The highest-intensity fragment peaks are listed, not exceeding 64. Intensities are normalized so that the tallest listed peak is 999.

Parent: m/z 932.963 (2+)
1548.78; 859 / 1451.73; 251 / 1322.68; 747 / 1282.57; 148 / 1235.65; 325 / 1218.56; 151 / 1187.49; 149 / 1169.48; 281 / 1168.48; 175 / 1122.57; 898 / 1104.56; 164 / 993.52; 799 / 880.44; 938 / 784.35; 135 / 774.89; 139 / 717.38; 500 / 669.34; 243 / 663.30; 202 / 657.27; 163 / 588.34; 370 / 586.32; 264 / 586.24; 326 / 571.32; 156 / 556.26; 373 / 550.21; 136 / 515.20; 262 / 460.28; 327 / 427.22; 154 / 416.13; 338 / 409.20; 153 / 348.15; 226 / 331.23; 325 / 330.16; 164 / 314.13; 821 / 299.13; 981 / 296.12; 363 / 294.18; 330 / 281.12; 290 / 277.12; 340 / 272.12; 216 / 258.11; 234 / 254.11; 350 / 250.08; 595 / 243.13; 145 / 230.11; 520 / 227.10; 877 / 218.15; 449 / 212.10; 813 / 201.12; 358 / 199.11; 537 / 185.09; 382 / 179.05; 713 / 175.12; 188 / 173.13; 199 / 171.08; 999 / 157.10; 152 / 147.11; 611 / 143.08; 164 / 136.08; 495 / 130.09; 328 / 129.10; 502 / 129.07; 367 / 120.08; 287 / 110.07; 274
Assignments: 147.11: y1 +K | 218.15: y2 +A | 331.23: y3 +L | 460.28: y4 +E | 588.34: y5 +Q | 717.38: y6 +E | 880.44: y7 +Y | 993.52: y8 +L | 1122.57: y9 +E | 1235.65: y10 +L | 1322.68: y11 +S | 1451.73: y12 +E | 1548.78: y13 +P | 774.89: y13^2+ | 129.07: b2 +GA | 230.11: b3 +T | 129.10: y1-H2O | 130.09: y1-NH3 | 201.12: y2-NH3 | 1104.56: y9-H2O | 212.10: b3-H2O | 299.13: b4-H2O | 157.10: SP-CO internal | 185.09: SP internal | 199.11: PE-CO internal | 227.10: PE internal | 243.13: LE internal | 258.11: EQ internal | 296.12: SPE-H2O internal | 314.13: SPE internal | 330.16: ESL internal | 427.22: PESL internal | 550.21: YEQE internal | 556.26: PESLE internal | 669.34: PESLEL internal | 136.08: imm Y
Putative peptide: GATSPESLELYEQELAK, 0.99
Modifications: none; Chemical formula: C81H129N19O31; Bonds covered: 15 of 16; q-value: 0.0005; Cleavage: one end was not made by the enzyme

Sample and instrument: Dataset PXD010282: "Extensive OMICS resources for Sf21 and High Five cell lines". The study's record names Spodoptera frugiperda and Trichoplusia ni. Protease for the digest: trypsin. Fragment peaks have been charge-reduced to 1+ wherever their charge could be determined.